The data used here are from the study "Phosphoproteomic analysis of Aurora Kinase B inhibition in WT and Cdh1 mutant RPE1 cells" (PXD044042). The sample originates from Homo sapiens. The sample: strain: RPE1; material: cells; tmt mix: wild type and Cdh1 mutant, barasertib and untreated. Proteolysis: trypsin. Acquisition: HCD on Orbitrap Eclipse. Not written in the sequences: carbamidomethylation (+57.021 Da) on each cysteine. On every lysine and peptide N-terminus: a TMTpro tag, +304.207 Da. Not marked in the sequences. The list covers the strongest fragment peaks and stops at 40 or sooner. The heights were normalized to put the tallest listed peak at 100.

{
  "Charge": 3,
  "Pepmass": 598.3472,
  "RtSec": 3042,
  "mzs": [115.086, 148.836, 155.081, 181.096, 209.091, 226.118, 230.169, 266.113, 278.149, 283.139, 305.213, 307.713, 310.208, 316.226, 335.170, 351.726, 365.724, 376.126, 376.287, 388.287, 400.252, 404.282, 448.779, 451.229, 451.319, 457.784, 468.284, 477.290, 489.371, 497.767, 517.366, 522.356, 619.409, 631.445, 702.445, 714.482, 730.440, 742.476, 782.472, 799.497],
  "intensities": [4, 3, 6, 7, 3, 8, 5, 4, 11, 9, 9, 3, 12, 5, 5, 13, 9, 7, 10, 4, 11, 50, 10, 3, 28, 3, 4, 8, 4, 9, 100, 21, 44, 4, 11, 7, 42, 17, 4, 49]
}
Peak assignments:
ion	m/z
y1	451.319
y2	522.356
y3	619.409
y3^2	310.208
y6^2	497.767
b1	404.282
b2	517.366
b4	742.476
b5	799.497
y4-98	702.445
y4-98^2	351.726
y5-98^2	400.252
y6-98^2	448.779
y7-98^2	477.290
b5-17	782.472
a1	376.287
a2	489.371
a4	714.482
internal GP	155.081
internal PQ	226.118
internal PQG	283.139
internal PPT(ph)	376.126
intact tag	305.213
Plausible peptides:
  VLPQGPPT(ph)PAK (confidence 99%)
Calculated monoisotopic mass: 1792.0145 Da | Mass error: +2.9 ppm | Explained intensity: 79% | Protein: Codanin-1 (CDAN1, Q8IWY9) | Location: 64-74 | Observed mass: 1792.020 Da